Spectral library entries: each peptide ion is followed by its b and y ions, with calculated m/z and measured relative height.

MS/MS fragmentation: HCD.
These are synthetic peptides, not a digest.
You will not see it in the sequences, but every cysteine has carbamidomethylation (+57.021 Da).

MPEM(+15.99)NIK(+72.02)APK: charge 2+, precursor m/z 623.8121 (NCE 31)
    147.11=38 = y1
    229.10=14 = b2
    244.17=70 = y2
    315.20=30 = y3
    358.14=14 = b3
    505.18=3 = b4
    509.77=1 = y8(2+)
    515.32=24 = y4
    558.29=100 = y9(2+)
    619.22=1 = b5
    628.40=3 = y5
    732.31=4 = b6
    742.45=20 = y6
    889.48=12 = y7
    932.42=1 = b7
    1003.46=4 = b8
    1018.52=13 = y8
    1115.58=14 = y9

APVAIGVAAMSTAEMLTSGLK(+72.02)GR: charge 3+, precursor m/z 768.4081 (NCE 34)
    169.10=7 = b2
    175.12=11 = y1
    232.14=23 = y2
    268.17=12 = b3
    339.20=18 = b4
    432.26=19 = y3
    452.29=12 = b5
    509.31=6 = b6
    517.79=8 = y9(2+)
    545.34=10 = y4
    602.36=53 = y5
    608.38=16 = b7
    679.41=18 = b8
    689.39=56 = y6
    750.45=33 = b9
    790.44=100 = y7
    881.49=12 = b10
    903.53=41 = y8
    968.52=4 = b11
    1034.57=24 = y9
    1036.54=5 = b21(2+)
    1140.61=4 = b13
    1163.61=14 = y10
    1234.65=5 = y11
    1269.65=12 = b14
    1335.69=2 = y12
    1400.69=3 = b15
    1422.73=2 = y13

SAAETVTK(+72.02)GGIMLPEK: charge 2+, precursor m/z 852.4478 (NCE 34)
    147.11=13 = y1
    159.08=21 = b2
    230.11=20 = b3
    276.16=8 = y2
    359.16=9 = b4
    373.21=100 = y3
    460.20=6 = b5
    486.29=18 = y4
    559.27=4 = b6
    617.33=8 = y5
    666.35=5 = b13(2+)
    673.37=2 = y12(2+)
    730.42=3 = y6
    773.41=3 = y14(2+)
    787.44=3 = y7
    844.46=22 = y8
    860.44=2 = b8
    1044.58=5 = y9
    1145.62=15 = y10
    1244.69=4 = y11
    1345.74=3 = y12

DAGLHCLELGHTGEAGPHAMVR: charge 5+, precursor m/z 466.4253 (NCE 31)
    175.12=72 = y1
    187.07=95 = b2
    244.09=13 = b3
    274.19=9 = y2
    307.17=30 = y5(2+)
    355.69=27 = y6(2+)
    357.18=4 = b4
    375.85=1 = y11(3+)
    384.20=49 = y7(2+)
    405.23=44 = y3
    419.72=73 = y8(2+)
    421.54=60 = y12(3+)
    440.55=30 = y13(3+)
    476.26=92 = y4
    478.24=66 = y14(3+)
    484.24=36 = y9(2+)
    494.24=48 = b5
    512.75=42 = y10(2+)
    521.26=11 = y15(3+)
    558.95=31 = y16(3+)
    563.28=100 = y11(2+)
    612.29=47 = y17(3+)
    613.32=45 = y5
    631.81=18 = y12(2+)
    652.81=18 = b12(2+)
    657.98=40 = y18(3+)
    660.32=39 = y13(2+)
    695.68=9 = y19(3+)
    767.35=11 = b7
    767.40=17 = y7
    781.38=18 = y15(2+)
    837.92=1 = y16(2+)
    838.44=20 = y8
    896.39=1 = b8
    1024.50=5 = y10
    1125.55=13 = y11

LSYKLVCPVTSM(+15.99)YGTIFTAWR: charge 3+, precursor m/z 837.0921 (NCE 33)
    175.12=34 = y1
    201.12=15 = b2
    533.28=9 = y4
    680.35=27 = y5
    793.44=8 = y6
    951.50=100 = y8

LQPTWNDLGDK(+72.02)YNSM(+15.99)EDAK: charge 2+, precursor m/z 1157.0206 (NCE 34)
    147.11=25 = y1
    218.15=46 = y2
    242.15=100 = b2
    333.18=21 = y3
    462.22=31 = y4
    609.25=17 = y5
    696.29=41 = y6
    810.33=42 = y7
    973.39=32 = y8
    1036.45=15 = y17(2+)
    1173.51=38 = y9
    1288.54=18 = y10
    1345.56=64 = y11
    1458.64=27 = y12

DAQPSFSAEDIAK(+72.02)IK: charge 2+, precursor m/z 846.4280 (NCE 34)
    147.11=13 = y1
    187.07=50 = b2
    260.20=12 = y2
    315.13=20 = b3
    412.18=2 = b4
    460.31=29 = y3
    531.35=33 = y4
    597.32=4 = y10(2+)
    644.43=24 = y5
    689.37=20 = y12(2+)
    733.32=2 = b7
    759.46=20 = y6
    888.50=25 = y7
    959.54=35 = y8
    1046.57=53 = y9
    1193.64=35 = y10
    1280.67=30 = y11
    1377.73=100 = y12

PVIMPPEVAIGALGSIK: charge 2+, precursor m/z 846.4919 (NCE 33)
    147.11=8 = y1
    197.13=82 = b2
    260.20=3 = y2
    310.21=80 = b3
    347.23=2 = y3
    404.25=2 = y4
    441.25=10 = b4
    517.33=3 = y5
    538.31=2 = b5
    577.84=7 = y12(2+)
    588.37=3 = y6
    626.37=56 = y13(2+)
    645.39=19 = y7
    758.48=8 = y8
    829.51=10 = y9
    928.58=9 = y10
    934.51=2 = b9
    1057.63=4 = y11
    1154.68=20 = y12
    1251.73=100 = y13
    1382.77=13 = y14
    1495.86=6 = y15